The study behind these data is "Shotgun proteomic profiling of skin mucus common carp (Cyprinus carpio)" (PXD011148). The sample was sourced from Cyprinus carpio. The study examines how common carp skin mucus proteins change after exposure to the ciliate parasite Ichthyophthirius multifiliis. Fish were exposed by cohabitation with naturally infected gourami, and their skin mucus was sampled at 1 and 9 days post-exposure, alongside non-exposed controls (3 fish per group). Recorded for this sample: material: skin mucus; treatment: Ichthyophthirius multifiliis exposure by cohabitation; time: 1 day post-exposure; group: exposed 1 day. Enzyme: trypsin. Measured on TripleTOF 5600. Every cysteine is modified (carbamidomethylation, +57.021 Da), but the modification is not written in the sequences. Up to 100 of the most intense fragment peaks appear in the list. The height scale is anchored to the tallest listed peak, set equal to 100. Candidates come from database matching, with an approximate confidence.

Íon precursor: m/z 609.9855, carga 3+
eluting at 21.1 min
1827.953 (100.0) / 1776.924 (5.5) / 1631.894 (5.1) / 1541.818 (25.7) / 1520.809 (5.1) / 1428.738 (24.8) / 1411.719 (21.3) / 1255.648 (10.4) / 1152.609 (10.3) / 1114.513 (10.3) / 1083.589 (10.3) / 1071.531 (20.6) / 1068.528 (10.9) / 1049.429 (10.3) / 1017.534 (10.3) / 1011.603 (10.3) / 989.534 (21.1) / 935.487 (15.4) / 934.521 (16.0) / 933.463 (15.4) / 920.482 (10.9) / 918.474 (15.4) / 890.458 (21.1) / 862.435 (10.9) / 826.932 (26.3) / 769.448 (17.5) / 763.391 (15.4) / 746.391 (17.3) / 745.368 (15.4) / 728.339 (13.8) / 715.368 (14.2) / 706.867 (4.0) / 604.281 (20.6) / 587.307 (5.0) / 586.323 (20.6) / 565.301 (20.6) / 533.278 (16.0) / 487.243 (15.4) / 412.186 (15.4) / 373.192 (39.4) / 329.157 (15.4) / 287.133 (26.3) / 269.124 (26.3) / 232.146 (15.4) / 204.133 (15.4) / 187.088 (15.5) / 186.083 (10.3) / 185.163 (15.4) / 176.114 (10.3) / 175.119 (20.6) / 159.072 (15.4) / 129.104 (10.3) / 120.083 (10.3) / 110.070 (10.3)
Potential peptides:
- ASQLAIDIRDNERNGR - 90%
Modifications: none
Molecular formula: C73H126N28O27
Explained intensity: 44%
Observed mass: 1826.935 Da
Order not shown by the fragments: A1-Q3, A5-D7, I8-D10, N11-G15
Matched peaks:
1827.953,parent
373.192,y6^2
269.124,b3-18
287.133,b3
826.932,y14-17^2
1541.818,y13
1428.738,y12
1411.719,y12-17
175.119,y1
565.301,y9^2
533.278,b10-18^2
329.157,y3-17
745.368,y6
728.339,y6-17
1083.589,b10